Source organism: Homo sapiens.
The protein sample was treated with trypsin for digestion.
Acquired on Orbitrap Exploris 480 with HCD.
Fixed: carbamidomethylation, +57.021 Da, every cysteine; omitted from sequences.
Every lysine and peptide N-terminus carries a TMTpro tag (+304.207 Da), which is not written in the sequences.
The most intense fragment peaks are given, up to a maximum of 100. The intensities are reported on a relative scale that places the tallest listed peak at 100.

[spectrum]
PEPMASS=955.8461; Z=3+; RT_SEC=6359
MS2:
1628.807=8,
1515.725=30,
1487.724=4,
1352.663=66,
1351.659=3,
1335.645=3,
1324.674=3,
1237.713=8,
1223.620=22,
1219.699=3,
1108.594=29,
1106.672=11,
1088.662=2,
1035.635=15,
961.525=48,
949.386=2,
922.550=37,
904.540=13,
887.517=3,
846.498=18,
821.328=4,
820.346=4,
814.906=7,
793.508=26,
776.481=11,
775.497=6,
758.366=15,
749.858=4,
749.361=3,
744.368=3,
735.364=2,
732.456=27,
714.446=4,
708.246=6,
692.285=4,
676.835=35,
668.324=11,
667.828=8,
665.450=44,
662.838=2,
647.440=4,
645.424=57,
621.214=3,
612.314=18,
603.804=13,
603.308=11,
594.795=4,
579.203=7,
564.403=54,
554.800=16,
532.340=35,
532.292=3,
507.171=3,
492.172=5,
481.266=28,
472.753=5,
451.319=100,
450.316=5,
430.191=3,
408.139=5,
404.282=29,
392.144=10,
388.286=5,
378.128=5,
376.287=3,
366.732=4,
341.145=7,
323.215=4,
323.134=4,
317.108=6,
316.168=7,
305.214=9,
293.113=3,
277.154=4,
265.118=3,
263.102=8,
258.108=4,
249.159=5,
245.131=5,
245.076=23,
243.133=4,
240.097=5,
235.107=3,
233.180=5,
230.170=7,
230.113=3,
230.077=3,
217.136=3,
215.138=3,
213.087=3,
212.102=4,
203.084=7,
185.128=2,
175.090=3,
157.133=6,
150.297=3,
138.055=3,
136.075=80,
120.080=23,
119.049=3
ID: VQLSNDFDEYIMAIEQTIK
ID confidence: 99%
Calculated mass: 2864.5127 Da; Share of listed intensity explained: 78%; Bond coverage: 18 of 18; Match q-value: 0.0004; From protein: Complement C3 (C3, P01024); Residues: 1552-1570; Measured neutral mass: 2864.516 Da
Ion assignments:
- y1, 451.32
- imm(Y), 136.08
- b9, 1352.66
- b3, 645.42
- y2, 564.40
- b6, 961.53
- y3, 665.45
- y5, 922.55
- b2, 532.34
- b10, 1515.73
- b7, 1108.59
- b1, 404.28
- b4, 732.46
- y4, 793.51
- imm(F), 120.08
- int DE, 245.08
- b8, 1223.62
- b5, 846.50
- y6, 1035.64
- y5-H2O, 904.54
- y4-NH3, 776.48
- y7, 1106.67
- int FDE, 392.14
- whole tag, 305.21
- int DF, 263.10
- y8, 1237.71
- b11, 1628.81
- int IMA, 316.17
- int MA, 203.08
- int AI-CO, 157.13
- y4-H2O, 775.50
- int SND, 317.11
- int IM, 245.13
- int DEY, 408.14
- int NDFD, 492.17
- int DFD, 378.13
- int YI-CO, 249.16
- int EQ-H2O, 240.10
- int IE, 243.13
- a10, 1487.72
- y3-H2O, 647.44
- int QT-H2O, 212.10
- b4-H2O, 714.45
- int YI, 277.15
- int EQ, 258.11
- int MA-CO, 175.09
- int DFDE, 507.17
- int ND, 230.08
- int EY, 293.11
- a9, 1324.67
- int EY-CO, 265.12
- int QT, 230.11
- int IM-CO, 217.14
- int LSND, 430.19
- a1, 376.29
- y8-H2O, 1219.70
- int TI, 215.14
- b9-NH3, 1335.65
- int DF-CO, 235.11
- int AI, 185.13
- y7-H2O, 1088.66